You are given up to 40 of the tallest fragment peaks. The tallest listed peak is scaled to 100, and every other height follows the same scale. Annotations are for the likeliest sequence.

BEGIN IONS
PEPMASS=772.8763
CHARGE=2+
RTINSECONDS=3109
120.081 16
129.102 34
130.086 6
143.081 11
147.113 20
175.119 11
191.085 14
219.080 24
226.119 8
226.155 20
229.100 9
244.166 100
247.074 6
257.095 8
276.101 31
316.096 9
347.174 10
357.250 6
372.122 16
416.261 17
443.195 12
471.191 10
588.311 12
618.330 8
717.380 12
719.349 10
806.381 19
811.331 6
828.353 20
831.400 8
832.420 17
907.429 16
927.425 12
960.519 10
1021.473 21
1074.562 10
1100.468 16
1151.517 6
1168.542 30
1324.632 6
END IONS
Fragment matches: 147.113 is y1 +K | 244.166 is y2 +P | 357.250 is y3 +L | 618.330 is y5 +C(cam)T | 832.420 is y7 +DV | 960.519 is y8 +K | 1074.562 is y9 +N | 257.095 is b2 +C(pyrocam)L | 372.122 is b3 +D | 471.191 is b4 +V | 828.353 is b7 +NKD | 927.425 is b8 +V | 129.102 is y1-H2O | 130.086 is y1-NH3 | 226.155 is y2-H2O | 811.331 is b7-NH3 | 229.100 is a2 | 443.195 is a4
Likeliest peptide: C(pyrocam)LDVNKDVC(cam)TLPK
Estimated confidence: 0.75
Also possible: none in contention
Neutral mass: 1543.738 Da

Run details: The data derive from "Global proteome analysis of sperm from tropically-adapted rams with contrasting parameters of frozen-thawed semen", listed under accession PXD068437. Biological source: Ovis aries. Sample details: strain: hair sheep. Digestion of the proteins employed trypsin. Mass spectrometer used: Q Exactive Plus.